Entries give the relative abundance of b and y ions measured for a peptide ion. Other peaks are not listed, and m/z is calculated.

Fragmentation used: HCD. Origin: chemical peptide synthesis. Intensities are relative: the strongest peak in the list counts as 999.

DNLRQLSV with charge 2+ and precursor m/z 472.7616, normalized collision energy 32
118.086 689 y1
205.118 999 y2
230.077 509 b2
314.164 140 b5 2+
370.706 40 b6 2+
414.222 40 b7 2+
499.262 420 b4
602.362 380 y5
627.321 959 b5
715.446 400 y6
740.405 879 b6
827.437 529 b7

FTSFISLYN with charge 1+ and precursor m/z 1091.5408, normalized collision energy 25
296.124 646 y2
336.155 490 b3
483.224 509 b4
596.308 823 b5
609.324 431 y5
683.340 705 b6
796.424 999 b7
959.487 588 b8

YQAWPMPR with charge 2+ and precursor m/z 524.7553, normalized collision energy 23
175.119 30 y1
272.172 50 y2
292.129 609 b2
363.166 350 b3
403.212 30 y3
443.224 60 y7 2+
500.265 729 y4
549.246 140 b4
686.344 310 y5
757.381 999 y6
885.440 10 y7

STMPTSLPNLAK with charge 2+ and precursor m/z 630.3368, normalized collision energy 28
147.113 30 y1
189.087 130 b2
218.150 30 y2
320.127 10 b3
470.777 789 y9 2+
536.297 210 y10 2+
542.330 250 y5
655.414 50 y6
742.446 200 y7
843.493 190 y8
940.546 999 y9
1071.587 80 y10

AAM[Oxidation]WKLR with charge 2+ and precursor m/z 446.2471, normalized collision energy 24
143.081 212 b2
175.119 182 y1
288.203 212 y2
290.117 182 b3
375.210 999 y5 2+
410.729 696 y6 2+
416.298 303 y3
602.377 636 y4
717.375 61 b6
749.413 242 y5

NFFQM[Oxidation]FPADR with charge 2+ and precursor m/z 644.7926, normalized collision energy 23
175.119 120 y1
262.119 589 b2
290.146 50 y2
361.183 70 y3
376.673 10 y6 2+
409.187 490 b3
440.703 130 y7 2+
458.236 789 y4
514.237 809 y8 2+
537.246 90 b4
587.771 230 y9 2+
605.304 549 y5
684.281 160 b5
752.340 579 y6
831.349 150 b6
880.398 729 y7
928.402 10 b7
1027.467 999 y8
1114.466 10 b9

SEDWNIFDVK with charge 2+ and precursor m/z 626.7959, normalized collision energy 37
147.113 539 y1
217.082 999 b2
246.181 989 y2
332.109 549 b3
361.208 460 y3
508.277 749 y4
518.188 60 b4
621.361 320 y5
632.231 30 b5
735.404 420 y6
745.315 30 b6
921.483 180 y7
1036.510 280 y8

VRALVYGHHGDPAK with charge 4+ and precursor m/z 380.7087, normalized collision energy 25
147.113 130 y1
218.150 50 y2
220.653 30 b4 2+
312.659 20 y6 2+
315.203 609 y3
327.214 170 b3
327.823 140 y9 3+
360.846 20 y10 3+
381.188 110 y7 2+
402.544 20 b11 3+
409.699 210 y8 2+
430.230 10 y4
440.298 999 b4
474.253 10 y13 3+
487.251 80 y5
491.230 609 y9 2+
539.366 330 b5
540.765 120 y10 2+
603.312 30 b11 2+
624.310 160 y6
818.390 20 y8

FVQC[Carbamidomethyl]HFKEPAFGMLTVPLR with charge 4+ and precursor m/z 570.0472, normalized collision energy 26
175.119 60 y1
193.132 110 y3 2+
242.666 40 y4 2+
247.144 70 b2
288.203 20 y2
349.732 50 y6 2+
375.203 30 b3
385.256 999 y3
474.231 30 b7 2+
483.564 50 b12 3+
484.324 310 y4
527.244 40 b13 3+
538.753 40 b8 2+
585.372 929 y5
598.622 90 b15 3+
622.798 40 b10 2+
663.995 20 b17 3+
696.332 70 b11 2+
698.456 230 y6
724.843 529 b12 2+
790.363 809 b13 2+
819.361 40 b6
829.496 10 y7
846.905 180 b14 2+
886.518 30 y8
897.429 120 b15 2+
947.456 10 b7
1076.498 30 b8

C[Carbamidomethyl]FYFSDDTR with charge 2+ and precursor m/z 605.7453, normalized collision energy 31
175.119 60 y1
276.167 559 y2
308.106 430 b2
391.194 80 y3
471.170 240 b3
506.221 50 y4
593.253 320 y5
740.321 649 y6
903.384 999 y7
1050.453 110 y8